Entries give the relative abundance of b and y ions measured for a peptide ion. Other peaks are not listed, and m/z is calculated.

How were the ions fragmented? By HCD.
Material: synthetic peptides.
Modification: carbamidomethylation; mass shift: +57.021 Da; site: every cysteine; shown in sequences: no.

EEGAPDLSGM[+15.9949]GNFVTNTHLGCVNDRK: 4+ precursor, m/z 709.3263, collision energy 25
1) {147.11, 1} = y1
2) {259.09, 8} = b2
3) {303.21, 4} = y2
4) {316.11, 7} = b3
5) {387.15, 13} = b4
6) {424.71, 1} = y7^2+
7) {472.23, 3} = y12^3+
8) {481.25, 1} = y8^2+
9) {505.26, 3} = y13^3+
10) {532.28, 1} = y4
11) {549.78, 3} = y9^2+
12) {554.28, 3} = y14^3+
13) {592.29, 2} = y15^3+
14) {599.23, 6} = b6
15) {600.30, 3} = y10^2+
16) {611.30, 2} = y16^3+
17) {657.32, 8} = y11^2+
18) {660.31, 7} = y17^3+
19) {679.32, 9} = y18^3+
20) {707.85, 45} = y12^2+
21) {708.33, 45} = y19^3+
22) {712.31, 8} = b7
23) {746.02, 5} = y20^3+
24) {757.38, 41} = y13^2+
25) {784.37, 2} = y21^3+
26) {799.35, 3} = b8
27) {816.72, 100} = y22^3+
28) {830.91, 22} = y14^2+
29) {840.40, 2} = y23^3+
30) {848.40, 6} = y7
31) {856.37, 4} = b9
32) {859.40, 5} = y24^3+
33) {887.94, 7} = y15^2+
34) {916.45, 19} = y16^2+
35) {961.49, 2} = y8
36) {989.96, 3} = y17^2+
37) {1003.40, 1} = b10
38) {1018.48, 8} = y18^2+
39) {1061.99, 6} = y19^2+
40) {1118.53, 2} = y20^2+
41) {1174.47, 2} = b12
42) {1176.05, 1} = y21^2+

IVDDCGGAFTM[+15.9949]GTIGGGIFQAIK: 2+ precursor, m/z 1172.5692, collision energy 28
1) {147.11, 7} = y1
2) {213.16, 13} = b2
3) {260.20, 6} = y2
4) {328.19, 5} = b3
5) {331.23, 23} = y3
6) {443.21, 5} = b4
7) {459.29, 21} = y4
8) {606.36, 37} = y5
9) {717.29, 6} = b7
10) {776.47, 8} = y7
11) {788.32, 21} = b8
12) {833.49, 15} = y8
13) {890.51, 100} = y9
14) {935.39, 6} = b9
15) {1003.59, 25} = y10
16) {1008.98, 8} = y20^2+
17) {1104.64, 7} = y11
18) {1161.66, 64} = y12
19) {1308.70, 32} = y13
20) {1341.54, 7} = b13
21) {1409.75, 49} = y14
22) {1556.81, 32} = y15
23) {1627.85, 15} = y16
24) {1684.87, 5} = y17
25) {1741.89, 13} = y18

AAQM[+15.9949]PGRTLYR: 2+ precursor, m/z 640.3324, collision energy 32
1) {136.07, 21} = imm. Y
2) {143.08, 22} = b2
3) {175.12, 100} = y1
4) {271.14, 55} = b3
5) {338.18, 9} = y2
6) {418.18, 18} = b4
7) {431.75, 40} = y7^2+
8) {451.27, 7} = y3
9) {505.27, 3} = y8^2+
10) {552.31, 12} = y4
11) {569.30, 9} = y9^2+
12) {862.49, 10} = y7
13) {942.48, 8} = b9
14) {1105.55, 15} = b10

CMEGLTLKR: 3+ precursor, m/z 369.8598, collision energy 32
1) {175.12, 100} = y1
2) {208.65, 4} = y3^2+
3) {259.18, 18} = y4^2+
4) {292.08, 7} = b2
5) {303.21, 51} = y2
6) {315.72, 4} = y5^2+
7) {344.23, 16} = y6^2+
8) {408.75, 6} = y7^2+
9) {416.30, 49} = y3
10) {421.12, 5} = b3
11) {474.27, 2} = y8^2+
12) {478.14, 6} = b4
13) {517.35, 72} = y4
14) {630.43, 7} = y5
15) {687.45, 31} = y6
16) {816.49, 11} = y7

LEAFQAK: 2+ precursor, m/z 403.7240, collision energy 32
1) {147.11, 22} = y1
2) {218.15, 37} = y2
3) {243.13, 41} = b2
4) {314.17, 4} = b3
5) {346.21, 23} = y3
6) {493.28, 27} = y4
7) {564.31, 100} = y5
8) {693.36, 58} = y6

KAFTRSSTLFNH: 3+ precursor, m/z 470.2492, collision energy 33
1) {156.08, 100} = y1
2) {200.14, 3} = b2
3) {265.64, 1} = y4^2+
4) {270.12, 16} = y2
5) {302.68, 1} = b5^2+
6) {346.20, 1} = b6^2+
7) {347.21, 1} = b3
8) {389.71, 1} = b7^2+
9) {417.19, 5} = y3
10) {440.24, 2} = b8^2+
11) {481.25, 1} = y8^2+
12) {496.78, 4} = b9^2+
13) {530.27, 2} = y4
14) {531.77, 3} = y9^2+
15) {570.31, 2} = b10^2+
16) {605.30, 12} = y10^2+
17) {627.34, 1} = b11^2+
18) {631.32, 1} = y5
19) {640.82, 21} = y11^2+
20) {718.35, 1} = y6
21) {778.42, 1} = b7
22) {805.38, 1} = y7
23) {879.47, 1} = b8
24) {992.55, 2} = b9
25) {1139.62, 1} = b10

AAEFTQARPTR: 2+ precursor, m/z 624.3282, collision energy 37
1) {143.08, 100} = b2
2) {175.12, 71} = y1
3) {272.12, 72} = b3
4) {276.17, 4} = y2
5) {300.68, 5} = y5^2+
6) {364.71, 7} = y6^2+
7) {373.22, 75} = y3
8) {415.24, 13} = y7^2+
9) {419.19, 8} = b4
10) {488.77, 82} = y8^2+
11) {520.24, 6} = b5
12) {529.32, 4} = y4
13) {537.27, 3} = b10^2+
14) {553.29, 24} = y9^2+
15) {588.81, 21} = y10^2+
16) {600.36, 7} = y5
17) {648.30, 4} = b6
18) {719.34, 3} = b7
19) {728.42, 7} = y6
20) {829.46, 12} = y7
21) {875.44, 19} = b8
22) {976.53, 6} = y8
23) {1073.54, 9} = b10
24) {1105.57, 3} = y9